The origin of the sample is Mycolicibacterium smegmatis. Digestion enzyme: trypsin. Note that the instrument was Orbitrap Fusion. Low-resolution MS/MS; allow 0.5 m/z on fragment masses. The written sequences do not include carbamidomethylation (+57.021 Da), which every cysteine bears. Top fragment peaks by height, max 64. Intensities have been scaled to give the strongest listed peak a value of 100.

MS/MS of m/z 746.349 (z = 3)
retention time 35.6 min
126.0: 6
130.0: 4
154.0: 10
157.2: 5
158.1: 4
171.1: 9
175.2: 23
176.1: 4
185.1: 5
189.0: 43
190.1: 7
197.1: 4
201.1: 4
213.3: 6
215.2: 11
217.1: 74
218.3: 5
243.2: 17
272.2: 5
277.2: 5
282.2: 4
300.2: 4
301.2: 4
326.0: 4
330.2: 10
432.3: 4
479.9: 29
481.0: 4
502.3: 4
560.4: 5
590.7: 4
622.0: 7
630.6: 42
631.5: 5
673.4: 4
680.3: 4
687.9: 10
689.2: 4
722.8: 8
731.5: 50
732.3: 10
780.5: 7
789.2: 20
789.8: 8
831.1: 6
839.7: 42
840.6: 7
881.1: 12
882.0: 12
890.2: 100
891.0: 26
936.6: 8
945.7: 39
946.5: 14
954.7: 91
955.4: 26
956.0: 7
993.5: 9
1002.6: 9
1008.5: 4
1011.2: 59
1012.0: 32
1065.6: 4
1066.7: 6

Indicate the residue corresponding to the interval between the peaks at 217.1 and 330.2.
The residue mass of leucine or isoleucine (L/I) is 113.1, which matches the gap of 113.1.

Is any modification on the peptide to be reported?
None.

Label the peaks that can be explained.
ion	m/z
y(1)	175.2
y(3)	432.3
y(5)	673.4
y(7)++	479.9
y(9)++	630.6
y(10)++	687.9
y(11)++	731.5
y(12)++	789.2
y(13)++	839.7
y(14)++	890.2
y(15)++	954.7
y(16)++	1011.2
b(2)	217.1
b(3)	330.2
b(5)	560.4
y(1)-H2O	157.2
y(14)-H2O++	881.1
y(15)-H2O++	945.7
a(2)	189.0

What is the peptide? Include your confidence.
SEIETTDSDWDREKLQER
Certainty: very strong, 99%
Not ruled out: none found

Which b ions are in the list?
b2, b3 and b5.

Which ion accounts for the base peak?
m/z 890.2 is y(14)++: the last 14 residues (TTDSDWDREKLQER), charge 2+.

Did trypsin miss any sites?
The chain stayed uncut after R12 and K14, which makes 2.

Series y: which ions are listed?
y1, y3, y5, y7, y9, y10, y11, y12, y13, y14, y15 and y16.